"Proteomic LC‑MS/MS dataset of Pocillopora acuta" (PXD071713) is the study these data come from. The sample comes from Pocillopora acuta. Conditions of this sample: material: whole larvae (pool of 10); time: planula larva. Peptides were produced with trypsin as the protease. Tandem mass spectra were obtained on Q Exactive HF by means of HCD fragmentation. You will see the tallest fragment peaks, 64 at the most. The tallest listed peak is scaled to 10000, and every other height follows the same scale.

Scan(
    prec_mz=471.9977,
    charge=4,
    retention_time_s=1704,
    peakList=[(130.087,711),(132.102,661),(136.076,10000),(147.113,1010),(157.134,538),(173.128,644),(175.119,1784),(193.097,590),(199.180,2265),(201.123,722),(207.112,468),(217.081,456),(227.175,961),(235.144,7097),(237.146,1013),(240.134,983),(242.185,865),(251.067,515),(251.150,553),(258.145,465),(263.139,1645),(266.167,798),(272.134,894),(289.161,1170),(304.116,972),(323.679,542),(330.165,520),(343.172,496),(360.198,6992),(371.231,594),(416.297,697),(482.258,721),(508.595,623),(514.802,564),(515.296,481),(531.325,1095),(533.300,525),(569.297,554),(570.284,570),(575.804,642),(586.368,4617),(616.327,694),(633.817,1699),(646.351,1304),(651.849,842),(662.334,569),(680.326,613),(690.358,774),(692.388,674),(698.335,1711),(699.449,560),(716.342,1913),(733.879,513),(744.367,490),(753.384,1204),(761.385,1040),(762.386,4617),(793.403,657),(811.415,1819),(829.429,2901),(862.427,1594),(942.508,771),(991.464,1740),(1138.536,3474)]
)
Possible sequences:
- VYVGSLKFETDDDRLK | very strong
Monoisotopic mass: 1883.9629 Da
Intensity explained: 51%
Bond coverage: 13 of 15
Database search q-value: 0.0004
Protein match: RRM domain-containing protein (pdam_00004121, A0A3M6UCA4)
Order not fixed by the main ion series: V1-Y2, R14-L15
Fragment annotation:
130.087,y1-17
136.076,imm. Y
147.113,y1
173.128,SL-28 internal
201.123,SL internal
217.081,TD internal
235.144,a2
242.185,y2-18
263.139,b2
266.167,y4^2
272.134,DR internal
323.679,y5^2
416.297,y3
508.595,y13^3
531.325,y4
633.817,y10^2
646.351,y5
690.358,y11^2
733.879,y12^2
753.384,y13-18^2
761.385,y6
762.386,y13^2
862.427,y7
991.464,y8
1138.536,y9
Likely interfering peptide: EKLESELILANR/3 at m/z 472.27, with y1 175.119, b2 258.145, y2 289.161, y3 360.198, b3 371.231, y5 586.368, y6 699.449, b6 716.342, b7 829.429, b8 942.508